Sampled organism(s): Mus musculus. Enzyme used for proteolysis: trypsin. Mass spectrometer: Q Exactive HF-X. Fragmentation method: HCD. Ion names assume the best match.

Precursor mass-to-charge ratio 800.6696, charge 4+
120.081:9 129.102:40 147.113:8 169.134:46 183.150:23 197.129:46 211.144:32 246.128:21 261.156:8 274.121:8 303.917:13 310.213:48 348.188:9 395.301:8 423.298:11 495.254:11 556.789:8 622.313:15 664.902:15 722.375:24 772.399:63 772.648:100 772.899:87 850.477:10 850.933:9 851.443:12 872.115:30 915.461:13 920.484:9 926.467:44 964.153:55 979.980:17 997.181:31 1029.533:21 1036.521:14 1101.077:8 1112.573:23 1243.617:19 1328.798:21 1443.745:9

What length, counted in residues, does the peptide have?
28 amino acid residues.

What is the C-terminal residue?
That is lysine (K).

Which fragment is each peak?
120.081 = imm. F, 129.102 = y1-H2O, 147.113 = y1, 169.134 = internal PV-CO, 183.150 = a2, 197.129 = internal PV, 211.144 = b2, 261.156 = y2, 310.213 = b3, 348.188 = y3, 395.301 = a4, 423.298 = b4, 495.254 = y4, 556.789 = y9^2+, 622.313 = y10^2+, 722.375 = y6, 772.399 = y27^4+, 772.648 = y27^4+ iso1, 772.899 = y27^4+ iso2, 850.477 = y7, 850.933 = y15^2+, 872.115 = y23^3+, 915.461 = y16^2+, 920.484 = b17-H2O^2+, 926.467 = y24^3+, 964.153 = y25^3+, 979.980 = y17^2+, 997.181 = y26^3+, 1029.533 = y27^3+, 1036.521 = y18^2+, 1112.573 = y9, 1243.617 = y10, 1443.745 = y12

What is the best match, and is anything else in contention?
IPVLYGEVEKLEESAVTVMFDKVQFSNK
Posterior probability: 0.99